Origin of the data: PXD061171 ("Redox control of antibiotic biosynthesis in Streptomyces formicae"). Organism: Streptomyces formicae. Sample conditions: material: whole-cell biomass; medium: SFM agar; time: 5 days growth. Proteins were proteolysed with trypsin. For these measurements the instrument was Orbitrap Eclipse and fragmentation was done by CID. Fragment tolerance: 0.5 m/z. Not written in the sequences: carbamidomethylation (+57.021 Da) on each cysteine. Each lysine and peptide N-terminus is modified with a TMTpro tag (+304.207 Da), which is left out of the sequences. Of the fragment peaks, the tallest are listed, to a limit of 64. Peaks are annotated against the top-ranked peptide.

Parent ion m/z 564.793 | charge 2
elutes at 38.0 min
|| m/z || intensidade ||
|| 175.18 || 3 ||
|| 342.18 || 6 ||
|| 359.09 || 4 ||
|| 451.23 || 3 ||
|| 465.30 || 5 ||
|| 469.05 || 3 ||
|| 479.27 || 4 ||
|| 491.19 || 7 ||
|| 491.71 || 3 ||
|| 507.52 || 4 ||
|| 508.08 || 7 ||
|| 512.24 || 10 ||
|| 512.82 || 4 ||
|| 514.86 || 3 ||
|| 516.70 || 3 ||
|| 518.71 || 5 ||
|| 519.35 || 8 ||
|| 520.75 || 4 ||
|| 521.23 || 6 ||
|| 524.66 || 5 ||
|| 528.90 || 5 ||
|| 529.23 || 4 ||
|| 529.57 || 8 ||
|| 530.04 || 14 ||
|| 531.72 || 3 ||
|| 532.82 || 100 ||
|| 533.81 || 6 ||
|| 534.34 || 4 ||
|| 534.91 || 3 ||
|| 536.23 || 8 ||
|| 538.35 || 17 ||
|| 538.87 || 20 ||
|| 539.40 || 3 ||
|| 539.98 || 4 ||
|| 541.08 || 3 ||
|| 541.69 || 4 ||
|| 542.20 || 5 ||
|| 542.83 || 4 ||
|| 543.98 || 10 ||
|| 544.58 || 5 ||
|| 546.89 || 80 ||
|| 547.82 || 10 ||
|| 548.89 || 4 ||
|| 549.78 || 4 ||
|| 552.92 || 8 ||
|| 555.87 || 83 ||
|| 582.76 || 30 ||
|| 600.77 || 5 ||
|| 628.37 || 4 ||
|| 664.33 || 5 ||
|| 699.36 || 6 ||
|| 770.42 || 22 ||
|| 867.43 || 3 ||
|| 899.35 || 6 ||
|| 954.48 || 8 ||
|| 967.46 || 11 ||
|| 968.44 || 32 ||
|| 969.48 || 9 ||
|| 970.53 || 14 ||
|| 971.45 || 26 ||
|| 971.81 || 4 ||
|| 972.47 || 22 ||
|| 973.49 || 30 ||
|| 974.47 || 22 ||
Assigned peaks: [(175.18, "y1 +R"), (359.09, "y3 +PS"), (664.33, "y6 +YAA"), (465.30, "b1 +C"), (628.37, "b2 +Y"), (699.36, "b3 +A"), (770.42, "b4 +A"), (867.43, "b5 +P"), (954.48, "b6 +S"), (342.18, "y3-NH3"), (555.87, "prec-H2O^2")]
Proposed sequence: CYAAPSR
Confidence: 0.90
Modified residues: only the fixed ones; Explained intensity: 19%; Bonds covered: 6 of 6; Source protein: N-acetyltransferase domain-containing protein (KY5_3912c, A0A291QAV0); Residues: 178-184; Taxon: Streptomyces formicae; Order taken from the database: none